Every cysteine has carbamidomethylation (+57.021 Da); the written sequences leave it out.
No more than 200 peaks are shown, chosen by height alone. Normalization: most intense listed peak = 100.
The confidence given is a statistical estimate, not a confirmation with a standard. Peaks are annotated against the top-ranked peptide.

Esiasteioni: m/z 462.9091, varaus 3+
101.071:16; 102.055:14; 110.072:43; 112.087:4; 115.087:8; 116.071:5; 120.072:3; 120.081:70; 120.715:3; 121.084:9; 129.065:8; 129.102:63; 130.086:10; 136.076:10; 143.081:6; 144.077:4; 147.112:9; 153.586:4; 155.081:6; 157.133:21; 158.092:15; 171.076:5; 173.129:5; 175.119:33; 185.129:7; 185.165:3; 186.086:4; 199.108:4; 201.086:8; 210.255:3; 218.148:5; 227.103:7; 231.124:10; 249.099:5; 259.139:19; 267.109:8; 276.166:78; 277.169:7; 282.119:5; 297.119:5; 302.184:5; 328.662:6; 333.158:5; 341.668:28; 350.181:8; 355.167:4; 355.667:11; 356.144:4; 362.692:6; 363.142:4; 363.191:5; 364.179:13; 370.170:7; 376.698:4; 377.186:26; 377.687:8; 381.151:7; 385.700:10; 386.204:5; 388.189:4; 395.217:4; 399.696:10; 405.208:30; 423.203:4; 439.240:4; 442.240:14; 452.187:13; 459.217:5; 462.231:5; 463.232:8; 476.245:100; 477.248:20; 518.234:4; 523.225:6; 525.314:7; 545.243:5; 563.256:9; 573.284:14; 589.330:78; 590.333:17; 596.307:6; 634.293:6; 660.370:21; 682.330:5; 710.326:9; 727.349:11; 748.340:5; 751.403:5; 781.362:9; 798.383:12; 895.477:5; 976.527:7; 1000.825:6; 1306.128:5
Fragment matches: [(175.119, "y1 +R"), (405.208, "y3 +ET"), (476.245, "y4 +A"), (589.330, "y5 +L"), (660.370, "y6 +A"), (276.166, "b2 +FK"), (328.662, "b5++ +HEN"), (727.349, "b6 +A"), (364.179, "b6++"), (798.383, "b7 +A"), (399.696, "b7++"), (158.092, "y1-NH3"), (459.217, "y4-NH3"), (259.139, "b2-NH3"), (395.217, "b3-H2O"), (710.326, "b6-NH3"), (355.667, "b6-NH3++"), (781.362, "b7-NH3"), (115.087, "internal-AA-CO"), (143.081, "internal-AA"), (157.133, "internal-AL-CO"), (185.129, "internal-AL"), (186.086, "internal-NA"), (201.086, "internal-AE"), (249.099, "internal-HE-H2O"), (267.109, "internal-HE"), (363.142, "internal-HEN-H2O"), (381.151, "internal-HEN"), (452.187, "internal-HENA"), (102.055, "imm. E"), (110.072, "imm. H"), (112.087, "imm. R-NH3"), (120.081, "imm. F"), (121.084, "imm. F iso1"), (277.169, "b2 iso1"), (477.248, "y4 iso1"), (590.333, "y5 iso1")]
Proposed peptide: FKHENAALAETR
Reliability: 98%
Mods: none
Monoisotopic mass: 1385.7052 Da
Matched intensity: 62%
Measured neutral mass: 1385.705 Da
Stretches of unproven order: F1-K2, H3-N5, E10-T11

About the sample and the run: The digestion used trypsin. The peptide ions were fragmented by HCD; the mass spectrometer was Q Exactive.